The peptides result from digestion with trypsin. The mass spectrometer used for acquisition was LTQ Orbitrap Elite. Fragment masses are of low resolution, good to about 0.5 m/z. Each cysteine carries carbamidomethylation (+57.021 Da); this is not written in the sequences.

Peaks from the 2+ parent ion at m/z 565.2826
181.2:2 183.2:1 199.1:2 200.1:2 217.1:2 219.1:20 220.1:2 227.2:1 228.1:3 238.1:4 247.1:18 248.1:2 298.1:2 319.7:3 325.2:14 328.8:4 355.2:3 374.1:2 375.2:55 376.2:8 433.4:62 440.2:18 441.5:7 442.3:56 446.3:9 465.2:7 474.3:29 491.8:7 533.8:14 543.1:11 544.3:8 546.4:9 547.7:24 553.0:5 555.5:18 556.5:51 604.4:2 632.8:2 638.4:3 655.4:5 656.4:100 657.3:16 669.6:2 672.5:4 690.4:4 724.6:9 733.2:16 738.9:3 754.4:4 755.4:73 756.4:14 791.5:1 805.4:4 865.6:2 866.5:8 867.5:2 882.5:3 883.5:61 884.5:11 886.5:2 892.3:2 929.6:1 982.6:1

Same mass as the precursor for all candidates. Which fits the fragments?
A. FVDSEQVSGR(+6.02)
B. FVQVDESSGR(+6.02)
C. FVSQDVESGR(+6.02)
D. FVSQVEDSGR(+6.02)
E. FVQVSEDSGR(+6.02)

Option E. Matches (b and y ions) = 10 for A, 15 for B, 11 for C, 12 for D and 17 for E.

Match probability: 99%
Peaks accounted for:
656.4 → y6
755.4 → y7
433.4 → y8-H2O++
883.5 → y8
442.3 → y8++
375.2 → b3
556.5 → precursor-H2O++
474.3 → b4
219.1 → a2
440.2 → y4
247.1 → b2
657.3 → y6 M+1
325.2 → y3
756.4 → y7 M+1
884.5 → y8 M+1
446.3 → a4
376.2 → b3 M+1
491.8 → y9++
805.4 → b7
238.1 → y2
690.4 → b6
328.8 → y6++
672.5 → b6-H2O
638.4 → y6-H2O
319.7 → y6-H2O++
865.6 → y8-H2O